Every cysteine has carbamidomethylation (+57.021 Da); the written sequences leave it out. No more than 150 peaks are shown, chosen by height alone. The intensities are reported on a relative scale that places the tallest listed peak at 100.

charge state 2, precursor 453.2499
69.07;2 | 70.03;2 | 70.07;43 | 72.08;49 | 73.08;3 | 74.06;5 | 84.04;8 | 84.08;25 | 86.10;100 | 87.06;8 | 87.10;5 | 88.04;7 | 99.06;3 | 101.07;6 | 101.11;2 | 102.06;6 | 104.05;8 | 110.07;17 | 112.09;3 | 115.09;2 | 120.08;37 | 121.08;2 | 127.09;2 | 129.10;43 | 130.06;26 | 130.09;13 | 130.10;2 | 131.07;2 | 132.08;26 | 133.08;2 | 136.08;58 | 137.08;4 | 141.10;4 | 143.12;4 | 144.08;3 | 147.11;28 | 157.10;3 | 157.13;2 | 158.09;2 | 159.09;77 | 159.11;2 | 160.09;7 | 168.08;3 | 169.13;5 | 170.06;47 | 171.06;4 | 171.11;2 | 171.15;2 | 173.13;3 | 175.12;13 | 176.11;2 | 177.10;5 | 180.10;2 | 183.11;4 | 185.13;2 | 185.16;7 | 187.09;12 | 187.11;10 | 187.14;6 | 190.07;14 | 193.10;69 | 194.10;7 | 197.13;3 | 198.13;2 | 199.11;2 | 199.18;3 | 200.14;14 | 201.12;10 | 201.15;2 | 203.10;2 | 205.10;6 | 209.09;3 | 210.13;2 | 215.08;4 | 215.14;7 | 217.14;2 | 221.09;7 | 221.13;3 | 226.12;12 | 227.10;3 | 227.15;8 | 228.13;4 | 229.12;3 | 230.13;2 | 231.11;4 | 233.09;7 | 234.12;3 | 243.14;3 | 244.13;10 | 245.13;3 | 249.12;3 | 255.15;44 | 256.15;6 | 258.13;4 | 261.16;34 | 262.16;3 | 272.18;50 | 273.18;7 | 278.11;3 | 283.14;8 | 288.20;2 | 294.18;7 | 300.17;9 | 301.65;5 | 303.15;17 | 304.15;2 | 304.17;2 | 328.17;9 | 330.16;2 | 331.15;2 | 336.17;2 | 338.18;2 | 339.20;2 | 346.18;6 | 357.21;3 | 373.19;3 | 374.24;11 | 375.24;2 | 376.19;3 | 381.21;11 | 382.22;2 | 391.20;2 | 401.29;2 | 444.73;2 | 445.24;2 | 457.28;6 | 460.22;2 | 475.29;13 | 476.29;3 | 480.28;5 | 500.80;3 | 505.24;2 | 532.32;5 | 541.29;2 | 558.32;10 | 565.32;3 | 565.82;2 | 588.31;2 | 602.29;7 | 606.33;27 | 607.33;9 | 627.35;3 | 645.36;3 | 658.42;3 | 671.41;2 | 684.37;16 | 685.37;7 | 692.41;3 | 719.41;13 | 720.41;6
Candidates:
1. WLMTLNK, probability 0.99
PTMs: none | Chemical formula: C42H68N10O10S | Monoisotopic mass: 904.4841 Da | Mass error: +1.3 ppm | Intensity explained: 39% | Cleavages seen: 6 of 6 | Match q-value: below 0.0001 | From protein: Eukaryotic translation initiation factor 4E family member 1c (eif4e1c, A0A671YPX2) | Protein positions: 106-112 | Neutral mass: 904.485 Da
Annotated peaks: 147.11 y1; 261.16 y2; 374.24 y3; 475.29 y4; 606.33 y5; 719.41 y6; 300.17 b2; 129.10 y1-H2O; 130.09 y1-NH3; 243.14 y2-H2O; 244.13 y2-NH3; 357.21 y3-NH3; 457.28 y4-H2O; 588.31 y5-H2O; 272.18 a2; 444.73 precursor-NH3²⁺; 328.17 internal LMT-H2O; 346.18 internal LMT; 460.22 internal MTLN; 74.06 immonium T; 84.08 immonium K-NH3; 86.10 immonium L/I; 87.06 immonium N; 101.11 immonium K; 104.05 immonium M; 159.09 immonium W; 87.10 immonium L/I 13C; 130.10 y1-H2O 13C; 160.09 immonium W 13C; 245.13 y2-NH3 13C; 262.16 y2 13C; 273.18 a2 13C; 375.24 y3 13C; 445.24 precursor-NH3²⁺ 13C; 476.29 y4 13C; 607.33 y5 13C; 720.41 y6 13C

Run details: The sample is from Sparus aurata. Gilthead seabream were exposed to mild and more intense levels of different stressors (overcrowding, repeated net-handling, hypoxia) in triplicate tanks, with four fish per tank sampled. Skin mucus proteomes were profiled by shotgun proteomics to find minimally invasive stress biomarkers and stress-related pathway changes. Experimental condition: material: skin mucus; treatment: hypoxia. Digestion protease: trypsin. Analysis was carried out on Q Exactive.